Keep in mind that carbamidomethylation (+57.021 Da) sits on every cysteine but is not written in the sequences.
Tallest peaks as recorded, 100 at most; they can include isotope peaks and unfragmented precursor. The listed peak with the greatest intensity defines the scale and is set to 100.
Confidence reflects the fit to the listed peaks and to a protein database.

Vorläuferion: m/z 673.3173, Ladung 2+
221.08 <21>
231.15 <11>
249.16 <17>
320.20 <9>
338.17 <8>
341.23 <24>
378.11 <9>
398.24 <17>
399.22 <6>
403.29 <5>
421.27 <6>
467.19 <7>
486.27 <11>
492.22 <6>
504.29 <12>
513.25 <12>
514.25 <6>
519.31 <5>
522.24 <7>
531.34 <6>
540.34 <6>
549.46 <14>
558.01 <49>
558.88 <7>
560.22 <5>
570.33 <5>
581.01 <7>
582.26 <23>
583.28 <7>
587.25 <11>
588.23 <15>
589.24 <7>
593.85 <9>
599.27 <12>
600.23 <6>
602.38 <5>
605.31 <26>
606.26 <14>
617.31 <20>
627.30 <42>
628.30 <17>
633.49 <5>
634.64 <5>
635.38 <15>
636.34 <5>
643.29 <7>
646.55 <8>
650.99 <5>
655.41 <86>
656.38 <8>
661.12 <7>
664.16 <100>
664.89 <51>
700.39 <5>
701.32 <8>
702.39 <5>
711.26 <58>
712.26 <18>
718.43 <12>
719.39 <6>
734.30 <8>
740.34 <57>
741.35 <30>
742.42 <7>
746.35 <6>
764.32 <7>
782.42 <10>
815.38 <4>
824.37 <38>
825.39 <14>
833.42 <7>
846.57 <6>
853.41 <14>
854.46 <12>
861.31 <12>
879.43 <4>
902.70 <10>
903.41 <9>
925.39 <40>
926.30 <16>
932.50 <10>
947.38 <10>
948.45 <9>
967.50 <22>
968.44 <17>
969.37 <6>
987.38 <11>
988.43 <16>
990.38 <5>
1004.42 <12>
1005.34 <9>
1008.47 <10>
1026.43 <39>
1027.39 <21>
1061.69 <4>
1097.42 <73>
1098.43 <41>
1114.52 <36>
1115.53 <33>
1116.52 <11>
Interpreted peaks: {"221.08": "a2", "231.15": "b2-18", "249.16": "b2", "320.20": "b3", "338.17": "y2", "403.29": "b4-18", "421.27": "b4", "467.19": "y3", "504.29": "b5-18", "522.24": "b5", "549.46": "y9^2", "582.26": "y4", "583.28": "y4 M+1", "617.31": "b6-18", "635.38": "b6", "636.34": "b6 M+1", "664.16": "precursor-18^2", "711.26": "y5", "712.26": "y5 M+1", "746.35": "b7-18", "764.32": "b7", "824.37": "y6", "825.39": "y6 M+1", "861.31": "b8-18", "879.43": "b8", "925.39": "y7", "926.30": "y7 M+1", "990.38": "b9-18", "1008.47": "b9", "1026.43": "y8", "1027.39": "y8 M+1", "1097.42": "y9", "1098.43": "y9 M+1"}
Suggested sequence: TFATTLEDEYR (high, 99%)
Elemental formula: C59H88N14O22
Calculated monoisotopic mass: 1344.6198 Da
Mass error: +0.2 ppm
Explained intensity: 42%
Cleavages seen: 8 of 10
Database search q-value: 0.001
Precursor neutral mass: 1344.620 Da

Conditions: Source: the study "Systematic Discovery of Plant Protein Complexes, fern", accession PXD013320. Sample origin: Ceratopteris richardii. The sample: run type: fraction series; material: frond extract; extract: native extract, size exclusion chromatography. The protease here was trypsin. Run on Orbitrap Fusion. Fragment masses are of low resolution, good to about 0.5 m/z.